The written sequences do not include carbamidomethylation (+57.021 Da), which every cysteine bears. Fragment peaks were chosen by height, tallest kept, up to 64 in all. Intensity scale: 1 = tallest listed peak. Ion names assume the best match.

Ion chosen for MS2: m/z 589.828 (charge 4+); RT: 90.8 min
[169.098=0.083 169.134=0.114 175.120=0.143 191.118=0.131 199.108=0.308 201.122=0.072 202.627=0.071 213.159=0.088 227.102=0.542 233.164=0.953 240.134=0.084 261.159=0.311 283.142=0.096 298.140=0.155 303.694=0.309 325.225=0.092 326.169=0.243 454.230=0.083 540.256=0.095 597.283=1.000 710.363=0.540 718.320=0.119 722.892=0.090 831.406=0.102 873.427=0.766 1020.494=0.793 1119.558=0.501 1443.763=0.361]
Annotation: int AP 169.10, y1+ 175.12, int PE-CO 199.11, int PE 227.10, a2+ 233.16, b2+ 261.16, int APE 298.14, int KPV 325.23, int PEV 326.17, int PEVQ 454.23, y4+ 540.26, y5+ 597.28, y6+ 710.36, y7+ 873.43, y8+ 1020.49, y9+ 1119.56, y12+ 1443.76
Interpretation: LFAPEVQKPVKVFYIGSMFR [fairly high]
Modified residues: none; Molecular formula: C114H174N26O26S; Calculated mass: 2355.2813 Da; Matched intensity: 85%; Cleavages seen: 9 of 19; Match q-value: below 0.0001; Measured neutral mass: 2355.283 Da; Residues the ladder does not order: L1-F2, A3-K8, P9-K11, S17-F19

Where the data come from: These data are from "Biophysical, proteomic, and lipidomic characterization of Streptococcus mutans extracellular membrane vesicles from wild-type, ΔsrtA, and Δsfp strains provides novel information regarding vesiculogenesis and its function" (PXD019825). The sample material stems from Streptococcus mutans serotype C. Conditions of this sample: material: cytoplasmic membrane; medium: Terleckyj defined medium; genotype: sfp deletion. Proteins were proteolysed with trypsin. What were the spectra measured on? Q Exactive HF.